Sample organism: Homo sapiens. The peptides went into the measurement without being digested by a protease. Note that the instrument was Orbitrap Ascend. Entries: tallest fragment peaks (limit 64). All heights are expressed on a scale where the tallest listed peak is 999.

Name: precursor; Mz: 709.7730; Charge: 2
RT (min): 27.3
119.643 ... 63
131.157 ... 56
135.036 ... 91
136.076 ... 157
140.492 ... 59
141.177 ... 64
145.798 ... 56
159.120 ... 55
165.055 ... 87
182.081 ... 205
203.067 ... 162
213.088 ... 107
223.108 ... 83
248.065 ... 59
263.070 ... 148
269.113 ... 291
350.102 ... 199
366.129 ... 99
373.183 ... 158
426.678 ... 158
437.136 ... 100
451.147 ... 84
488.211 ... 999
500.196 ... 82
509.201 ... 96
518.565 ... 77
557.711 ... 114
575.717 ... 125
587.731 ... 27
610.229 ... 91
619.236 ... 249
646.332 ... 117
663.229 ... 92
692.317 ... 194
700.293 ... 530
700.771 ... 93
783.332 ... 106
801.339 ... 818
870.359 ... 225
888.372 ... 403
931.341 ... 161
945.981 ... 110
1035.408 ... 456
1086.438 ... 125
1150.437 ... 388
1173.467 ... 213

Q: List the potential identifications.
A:
1) RSEDPDTSM[+15.9949]DSY: 99%

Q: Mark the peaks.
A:
  488.211 b_4
  801.339 b_7
  700.293 b_6
  1035.408 b_9
  888.372 b_8
  1150.437 b_10
  269.113 y_2
  619.236 b_11++
  870.359 b_8-H2O
  1173.467 b_11-CH4SO
  182.081 y_1
  350.102 internal SM[+15.9949]D
  203.067 internal DS
  931.341 y_8
  373.183 b_3
  136.076 Imm-Y
  263.070 internal M[+15.9949]D
  1086.438 b_10-CH4SO
  575.717 b_10++
  213.088 internal DP
  783.332 b_7-H2O
  437.136 internal SM[+15.9949]DS
  366.129 y_3-H2O
  509.201 b_9-H2O++
  700.771 precursor-H2O++
  663.229 internal PDTSM[+15.9949]D
  610.229 b_11-H2O++
  451.147 internal DTSM[+15.9949]